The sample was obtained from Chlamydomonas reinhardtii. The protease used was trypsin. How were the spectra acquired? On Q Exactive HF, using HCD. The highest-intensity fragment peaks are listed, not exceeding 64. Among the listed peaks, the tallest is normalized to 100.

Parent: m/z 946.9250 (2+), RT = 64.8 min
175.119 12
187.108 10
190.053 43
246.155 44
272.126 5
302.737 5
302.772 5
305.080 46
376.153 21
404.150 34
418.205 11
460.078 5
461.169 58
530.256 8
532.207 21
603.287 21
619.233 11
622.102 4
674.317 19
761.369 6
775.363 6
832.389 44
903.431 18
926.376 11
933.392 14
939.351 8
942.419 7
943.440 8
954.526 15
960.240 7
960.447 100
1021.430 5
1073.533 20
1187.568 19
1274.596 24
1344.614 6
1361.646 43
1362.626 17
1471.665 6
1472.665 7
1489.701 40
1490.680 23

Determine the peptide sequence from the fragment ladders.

Precursor (2+) at m/z 946.9250: neutral mass 1891.835 Da.

y-ion series, C-terminus onward, starting at 19.018 (water plus a proton):
y1 175.119: +156.101 = R
y2 246.155: +71.036 = A
y4 418.205: +172.050 = a gap, perhaps D + G
y6 603.287: +185.082 = a gap, perhaps A + N, or G + Q
y7 674.317: +71.030 = A
y8 775.363: +101.046 = T
y9 832.389: +57.026 = G
y10 903.431: +71.042 = A
y11 960.447: +57.016 = G
y12 1073.533: +113.086 = L/I
y13 1187.568: +114.035 = N
y14 1274.596: +87.028 = S
y15 1361.646: +87.050 = S
y(n) 1489.701: +128.055 = a gap, perhaps Q, or A + G
From the end of the y ladder to the whole peptide (MH+): 403.14 = residues not identified by this step

From a start of one proton (1.007), the b ions read from the N-terminal end:
b1 190.053: +189.046 = M(+15.99) with the terminal +42.01
b2 305.080: +115.027 = D
b3 404.150: +99.070 = V
b4 461.169: +57.019 = G
b5 532.207: +71.038 = A
b6 619.233: +87.026 = S
b(n) 933.392: +314.159 = a gap, perhaps K + W

These steps get as far as (+42.01)-M(+15.99)DVGASSNLGAGTA[185.082 Da][172.050 Da]AR, leaving the gaps open. L is written for L/I.

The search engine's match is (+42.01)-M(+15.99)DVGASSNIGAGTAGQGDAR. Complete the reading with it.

GQ accounts for the 185.082 gap (calc. 185.080).
GD accounts for the 172.050 gap (calc. 172.048).
Its calculated mass is 1891.833 Da, and the precursor gives 1891.835.

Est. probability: 99%
Fragment annotation: 960.447 y11+, 461.169 b4+, 305.080 b2+, 832.389 y9+, 246.155 y2+, 1361.646 y15+, 190.053 b1+, 1489.701 y17+, 404.150 b3+, 1274.596 y14+, 532.207 b5+, 376.153 a3+, 603.287 y6+, 1073.533 y12+, 1187.568 y13+, 674.317 y7+, 903.431 y10+, 933.392 b9+, 175.119 y1+, 418.205 y4+, 619.233 b6+, 943.440 y11-NH3+, 1472.665 y17-NH3+, 775.363 y8+, 1471.665 y17-H2O+, 1344.614 y15-NH3+, 272.126 DVG internal